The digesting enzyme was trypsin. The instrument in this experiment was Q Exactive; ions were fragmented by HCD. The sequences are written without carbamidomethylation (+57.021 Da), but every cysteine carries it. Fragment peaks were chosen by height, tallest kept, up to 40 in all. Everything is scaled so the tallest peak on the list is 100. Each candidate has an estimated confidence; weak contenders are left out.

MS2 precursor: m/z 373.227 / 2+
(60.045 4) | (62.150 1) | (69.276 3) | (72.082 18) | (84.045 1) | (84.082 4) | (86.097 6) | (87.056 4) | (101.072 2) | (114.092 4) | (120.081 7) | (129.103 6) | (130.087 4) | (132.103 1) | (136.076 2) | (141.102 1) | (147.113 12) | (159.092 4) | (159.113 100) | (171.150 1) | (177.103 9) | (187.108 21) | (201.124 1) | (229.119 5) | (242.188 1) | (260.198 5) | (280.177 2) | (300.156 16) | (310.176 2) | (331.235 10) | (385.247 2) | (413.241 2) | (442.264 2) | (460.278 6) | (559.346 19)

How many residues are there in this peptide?
Peptide length = 7 residues.

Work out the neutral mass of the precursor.
Computed: 744.439 Da. Method: (m/z − 1.00728) × 2.

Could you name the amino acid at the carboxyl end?
Lysine, i.e. K.

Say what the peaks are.
147.113  y1
260.198  y2
331.235  y3
460.278  y4
559.346  y5
280.177  y5++
187.108  b2
129.103  y1-H2O
130.087  y1-NH3
242.188  y2-H2O
442.264  y4-H2O
60.045  a1
159.113  a2
201.124  int. VE-CO
229.119  int. VE
300.156  int. VEA
413.241  int. VEAL
72.082  immonium V
84.045  immonium E-H2O
84.082  immonium K-NH3
86.097  immonium L/I

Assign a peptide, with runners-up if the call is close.
SVVEALK, 98%